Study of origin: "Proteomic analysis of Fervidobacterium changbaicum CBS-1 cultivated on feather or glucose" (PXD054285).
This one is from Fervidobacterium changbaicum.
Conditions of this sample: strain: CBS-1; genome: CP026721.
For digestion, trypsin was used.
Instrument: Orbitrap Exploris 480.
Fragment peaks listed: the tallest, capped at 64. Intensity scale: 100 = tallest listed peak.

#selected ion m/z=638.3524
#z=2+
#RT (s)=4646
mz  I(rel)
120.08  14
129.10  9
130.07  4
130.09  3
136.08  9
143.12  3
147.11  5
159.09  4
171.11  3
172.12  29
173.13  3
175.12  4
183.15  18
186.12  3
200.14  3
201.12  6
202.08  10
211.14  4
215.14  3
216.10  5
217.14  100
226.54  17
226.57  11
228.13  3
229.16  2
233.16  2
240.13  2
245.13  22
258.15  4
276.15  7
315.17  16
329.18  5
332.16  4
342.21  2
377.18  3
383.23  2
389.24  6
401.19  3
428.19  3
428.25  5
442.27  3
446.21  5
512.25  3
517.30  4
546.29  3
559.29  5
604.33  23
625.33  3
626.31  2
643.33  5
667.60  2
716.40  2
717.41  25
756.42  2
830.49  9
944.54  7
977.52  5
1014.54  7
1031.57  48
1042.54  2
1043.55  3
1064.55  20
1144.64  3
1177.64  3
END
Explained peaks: y1+ +K = 147.11; y2+ +E = 276.15; y3+ +I = 389.24; y4+ +Q = 517.30; y5+ +S = 604.33; y6+ +L = 717.41; y7+ +I = 830.49; y8+ +N = 944.54; y9+ +S = 1031.57; b2+ +MI = 245.13; b3+ +S = 332.16; b4+ +N = 446.21; b5+ +I = 559.29; y1-H2O+ = 129.10; y1-NH3+ = 130.09; y2-H2O+ = 258.15; y9-NH3+ = 1014.54; a2+ = 217.14; int(IS-CO) = 173.13; int(NI-CO) = 200.14; int(IS) = 201.12; int(SN) = 202.08; int(SQ) = 216.10; int(NI) = 228.13; int(ISN) = 315.17; int(LSQ) = 329.18; int(ISNI) = 428.25
Assignment: MISNILSQIEK
Probability: 99%
Not ruled out: nothing close
Molecular formula: C55H98N14O18S | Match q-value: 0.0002 | Protein match: DNA ligase (ligA, A0AAE5XD04) | Protein positions: 487-497 | Protein's organism: Fervidobacterium changbaicum | Order taken from the database: M1-I2